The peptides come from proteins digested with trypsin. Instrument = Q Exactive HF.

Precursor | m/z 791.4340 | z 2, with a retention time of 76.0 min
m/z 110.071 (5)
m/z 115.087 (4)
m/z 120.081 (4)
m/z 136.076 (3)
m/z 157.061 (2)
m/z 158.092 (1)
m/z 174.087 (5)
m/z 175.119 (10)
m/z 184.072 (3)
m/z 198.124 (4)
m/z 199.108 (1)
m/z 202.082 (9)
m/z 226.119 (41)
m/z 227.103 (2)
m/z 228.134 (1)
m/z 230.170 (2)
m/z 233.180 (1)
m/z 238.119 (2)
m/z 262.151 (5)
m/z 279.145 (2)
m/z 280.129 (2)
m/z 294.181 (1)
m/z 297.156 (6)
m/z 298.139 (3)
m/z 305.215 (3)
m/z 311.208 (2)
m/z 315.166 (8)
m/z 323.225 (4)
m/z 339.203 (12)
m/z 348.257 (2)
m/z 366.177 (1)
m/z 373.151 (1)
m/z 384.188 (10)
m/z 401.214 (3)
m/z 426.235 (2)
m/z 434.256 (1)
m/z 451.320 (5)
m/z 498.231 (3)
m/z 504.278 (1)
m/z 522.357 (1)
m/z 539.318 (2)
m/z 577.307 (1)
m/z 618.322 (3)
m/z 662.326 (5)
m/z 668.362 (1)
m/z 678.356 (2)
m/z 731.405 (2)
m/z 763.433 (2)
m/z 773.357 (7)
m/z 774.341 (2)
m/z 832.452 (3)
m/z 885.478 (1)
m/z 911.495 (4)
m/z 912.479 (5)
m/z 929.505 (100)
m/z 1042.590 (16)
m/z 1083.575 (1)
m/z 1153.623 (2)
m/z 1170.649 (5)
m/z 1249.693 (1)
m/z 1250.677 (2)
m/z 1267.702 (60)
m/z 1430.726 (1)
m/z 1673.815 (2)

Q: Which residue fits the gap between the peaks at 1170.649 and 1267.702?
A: A residue mass of 97.053, that of proline (P), matches the observed gap of 97.053.

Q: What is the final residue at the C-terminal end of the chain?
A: That is arginine (R).

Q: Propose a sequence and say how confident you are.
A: NSLPQIPTLNLESR, 99%

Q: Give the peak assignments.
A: [(158.092, "y1-NH3"), (174.087, "a2"), (175.119, "y1"), (184.072, "b2-H2O"), (198.124, "int PQ-CO"), (199.108, "int PT"), (202.082, "b2"), (226.119, "int PQ"), (228.134, "int LN"), (262.151, "y2"), (297.156, "b3-H2O"), (298.139, "b3-NH3"), (315.166, "b3"), (339.203, "int LPQ"), (426.235, "int SLPQ"), (504.278, "y4"), (539.318, "int PTLNL"), (618.322, "y5"), (668.362, "int PTLNLE"), (731.405, "y6"), (832.452, "y7"), (911.495, "y8-H2O"), (912.479, "y8-NH3"), (929.505, "y8"), (1042.590, "y9"), (1153.623, "y10-NH3"), (1170.649, "y10"), (1249.693, "y11-H2O"), (1250.677, "y11-NH3"), (1267.702, "y11")]

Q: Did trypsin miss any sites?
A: Zero.

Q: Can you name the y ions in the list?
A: y1, y2, y4, y5, y6, y7, y8, y9, y10 and y11.

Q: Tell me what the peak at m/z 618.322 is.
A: The peak at m/z 618.322 is y5: the last 5 residues (NLESR), charge 1+.